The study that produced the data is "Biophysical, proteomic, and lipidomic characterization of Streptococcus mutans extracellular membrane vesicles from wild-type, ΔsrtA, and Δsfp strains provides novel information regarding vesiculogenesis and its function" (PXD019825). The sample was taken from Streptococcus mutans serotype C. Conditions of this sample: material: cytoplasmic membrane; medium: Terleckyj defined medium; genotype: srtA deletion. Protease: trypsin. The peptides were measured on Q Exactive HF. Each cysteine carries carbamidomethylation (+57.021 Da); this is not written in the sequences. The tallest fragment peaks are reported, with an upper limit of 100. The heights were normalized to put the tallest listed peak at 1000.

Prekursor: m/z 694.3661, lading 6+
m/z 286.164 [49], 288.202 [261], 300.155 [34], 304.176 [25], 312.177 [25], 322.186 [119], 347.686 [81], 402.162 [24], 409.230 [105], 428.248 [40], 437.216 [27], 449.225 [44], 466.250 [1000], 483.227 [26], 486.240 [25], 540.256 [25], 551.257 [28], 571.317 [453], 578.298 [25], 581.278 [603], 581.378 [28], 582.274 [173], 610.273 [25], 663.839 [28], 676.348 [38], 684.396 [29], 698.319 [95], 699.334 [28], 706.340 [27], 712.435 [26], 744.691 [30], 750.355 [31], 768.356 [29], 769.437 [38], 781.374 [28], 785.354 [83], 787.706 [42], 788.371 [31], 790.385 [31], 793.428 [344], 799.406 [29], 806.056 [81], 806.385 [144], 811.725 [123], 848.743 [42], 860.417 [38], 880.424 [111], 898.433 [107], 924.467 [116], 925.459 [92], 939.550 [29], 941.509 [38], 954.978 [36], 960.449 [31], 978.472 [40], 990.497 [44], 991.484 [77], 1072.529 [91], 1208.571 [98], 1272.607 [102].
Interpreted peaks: y2 +IR = 288.202; y5 +PAD = 571.317; y5++ = 286.164; y6 +I = 684.396; y8 +EQ = 941.509; y10++ +DV = 578.298; b5 = 610.273; b9++ = 483.227; b10++ +N = 540.256; y8-NH3 = 924.467; a5 = 582.274
Match: HHATYVANANAALEKHPEIGENLEVLLADVEQIPADIR
Estimated confidence: low
Another precursor seems to contribute: ALHDNFSIKEGLMTTIHAYTGDQMVLDGPHR/5 at m/z 694.34, with y2 = 312.177; b3 = 322.186; y3 = 409.230; y4 = 466.250; b5 = 551.257; y5 = 581.278; b6 = 698.319; b7 = 785.354; y7 = 793.428; b8 = 898.433